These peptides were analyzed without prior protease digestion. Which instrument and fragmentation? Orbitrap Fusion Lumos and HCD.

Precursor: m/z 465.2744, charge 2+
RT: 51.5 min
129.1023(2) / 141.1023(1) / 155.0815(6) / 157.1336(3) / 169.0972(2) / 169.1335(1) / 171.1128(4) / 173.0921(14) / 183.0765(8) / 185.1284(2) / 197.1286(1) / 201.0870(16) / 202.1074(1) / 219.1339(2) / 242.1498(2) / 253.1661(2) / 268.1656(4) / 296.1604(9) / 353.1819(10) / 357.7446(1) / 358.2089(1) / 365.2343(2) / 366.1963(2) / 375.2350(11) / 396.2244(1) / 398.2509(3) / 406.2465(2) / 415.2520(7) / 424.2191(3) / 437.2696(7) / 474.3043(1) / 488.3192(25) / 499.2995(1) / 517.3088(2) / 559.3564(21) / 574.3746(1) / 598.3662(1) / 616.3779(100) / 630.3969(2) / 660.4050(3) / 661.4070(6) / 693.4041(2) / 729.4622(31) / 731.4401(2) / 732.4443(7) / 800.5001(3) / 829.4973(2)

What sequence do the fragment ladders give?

Taking the precursor at m/z 465.2744 with its charge of 2+, we get a neutral mass of 928.534 Da.

y series (read from the C-terminus; start 19.018, water plus a proton):
y2 219.1339: +200.1161 = possibly L/I + S, or T + V
y3 375.2350: +156.1011 = R
y4 488.3192: +113.0842 = L/I
y5 559.3564: +71.0372 = A
y6 616.3779: +57.0215 = G
y7 729.4622: +113.0843 = L/I
y8 800.5001: +71.0379 = A
From the last y ion to the whole peptide (MH+): 129.04 = E

Sequence with mass gaps: EALGALR(200.1161 Da). Read L as L or I.

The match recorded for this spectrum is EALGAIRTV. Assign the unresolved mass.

200.1161: TV, 200.116 by calculation
Peptide mass: 928.534 Da (calculated).

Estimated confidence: 0.99
Identified fragments:
157.1336,internal AL-CO
171.1128,internal LG
173.0921,a2
183.0765,b2-H2O
185.1284,internal AL
201.0870,b2
219.1339,y2
242.1498,internal ALG
296.1604,b3-H2O
353.1819,b4-H2O
358.2089,y3-NH3
365.2343,y7++
375.2350,y3
398.2509,internal GAIR
424.2191,b5-H2O
488.3192,y4
559.3564,y5
598.3662,y6-H2O
616.3779,y6
693.4041,b7-H2O
729.4622,y7
800.5001,y8
Probably mixed in: VPASVVSRI, 2+, precursor 464.28. Ions: b2 197.1286, b3 268.1656, y4 474.3043, y6 660.4050, y7 731.4401